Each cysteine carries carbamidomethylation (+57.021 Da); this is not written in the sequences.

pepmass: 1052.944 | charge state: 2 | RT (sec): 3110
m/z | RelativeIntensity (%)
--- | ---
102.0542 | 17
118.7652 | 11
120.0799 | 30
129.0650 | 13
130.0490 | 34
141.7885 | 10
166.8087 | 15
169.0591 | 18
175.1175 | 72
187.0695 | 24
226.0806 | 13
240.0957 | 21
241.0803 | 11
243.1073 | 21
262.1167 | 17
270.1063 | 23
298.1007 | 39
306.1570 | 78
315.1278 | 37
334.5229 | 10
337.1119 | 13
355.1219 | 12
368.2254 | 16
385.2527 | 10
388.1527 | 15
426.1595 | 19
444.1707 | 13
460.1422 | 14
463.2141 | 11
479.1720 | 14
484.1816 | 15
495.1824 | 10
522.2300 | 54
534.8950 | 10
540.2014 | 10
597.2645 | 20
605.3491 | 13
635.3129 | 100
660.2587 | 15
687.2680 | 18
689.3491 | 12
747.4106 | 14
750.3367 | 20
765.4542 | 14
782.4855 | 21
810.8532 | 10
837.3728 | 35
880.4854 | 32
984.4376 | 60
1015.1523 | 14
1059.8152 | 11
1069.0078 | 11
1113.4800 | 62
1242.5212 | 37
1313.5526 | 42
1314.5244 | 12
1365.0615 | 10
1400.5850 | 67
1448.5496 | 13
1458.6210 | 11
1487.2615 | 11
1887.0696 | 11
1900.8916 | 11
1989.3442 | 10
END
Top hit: EGEQNFSAEEFSDISEMR
Reliability: confident, 99%
Modifications: none; Calculated mass: 2103.8691 Da; Share of listed intensity explained: 62%; From protein: Nck-associated protein 1-like (NCKAP1L, P55160); Position in protein: 821-838; Organism: Homo sapiens; Order not fixed by the main ion series: E1-G2, E3-Q4, N5-F6, S15-E16
Fragment ions:
mz,ion
102.0542,a1
120.0799,F immonium
169.0591,b2-H2O
175.1175,y1
187.0695,b2
243.1073,internal QN
262.1167,internal NF
298.1007,b3-H2O
306.1570,y2
315.1278,internal GEQ
426.1595,b4-H2O
444.1707,b4
463.2141,internal FSDI
479.1720,internal EFSD
522.2300,y4
540.2014,b5-H2O
635.3129,y5
687.2680,b6-H2O
750.3367,y6
837.3728,y7
984.4376,y8
1113.4800,y9
1242.5212,y10
1313.5526,y11
1400.5850,y12

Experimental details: Taxon: Homo sapiens. The sample: clinical group: histologically normal; time: adult; material: CD4+ T cells; extract: basic reversed-phase peptide fractionation; method: basic reversed-phase fractionation, LTQ Orbitrap Velos; fraction: 24. Cleaved with trypsin. Precursors were fragmented using HCD.